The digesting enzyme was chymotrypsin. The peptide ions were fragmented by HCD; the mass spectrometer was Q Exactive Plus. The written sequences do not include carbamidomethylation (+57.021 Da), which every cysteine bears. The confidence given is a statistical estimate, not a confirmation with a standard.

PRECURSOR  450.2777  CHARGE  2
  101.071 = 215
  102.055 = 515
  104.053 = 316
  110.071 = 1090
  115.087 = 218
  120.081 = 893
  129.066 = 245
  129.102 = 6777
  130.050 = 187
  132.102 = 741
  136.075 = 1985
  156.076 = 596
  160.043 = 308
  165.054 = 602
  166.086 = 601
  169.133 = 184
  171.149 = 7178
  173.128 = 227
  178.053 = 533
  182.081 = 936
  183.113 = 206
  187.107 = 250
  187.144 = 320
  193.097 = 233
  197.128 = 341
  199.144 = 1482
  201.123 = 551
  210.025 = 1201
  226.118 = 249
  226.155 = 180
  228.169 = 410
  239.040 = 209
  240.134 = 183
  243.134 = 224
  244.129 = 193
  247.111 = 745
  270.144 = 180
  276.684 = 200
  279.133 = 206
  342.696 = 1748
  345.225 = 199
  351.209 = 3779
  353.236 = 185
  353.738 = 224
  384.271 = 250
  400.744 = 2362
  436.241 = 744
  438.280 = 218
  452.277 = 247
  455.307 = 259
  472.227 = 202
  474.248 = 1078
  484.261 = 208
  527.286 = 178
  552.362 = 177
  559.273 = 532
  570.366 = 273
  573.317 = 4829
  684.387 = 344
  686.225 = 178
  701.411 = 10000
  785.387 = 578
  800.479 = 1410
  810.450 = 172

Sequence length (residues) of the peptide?
8 amino acid residues.

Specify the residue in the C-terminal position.
M, that is, methionine.

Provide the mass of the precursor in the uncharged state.
Take the m/z, subtract 1.00728, multiply what remains by 2, and you get 898.541 Da.

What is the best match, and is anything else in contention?
VVKVRAPM [secure, 99%]

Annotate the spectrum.
104.053: M immonium | 171.149: a2 | 199.144: b2 | 228.169: int. VK | 247.111: y2 | 342.696: y6-NH3++ | 351.209: y6++ | 384.271: int. KVR | 400.744: y7++ | 455.307: int. KVRA | 474.248: y4 | 573.317: y5 | 684.387: y6-NH3 | 701.411: y6 | 800.479: y7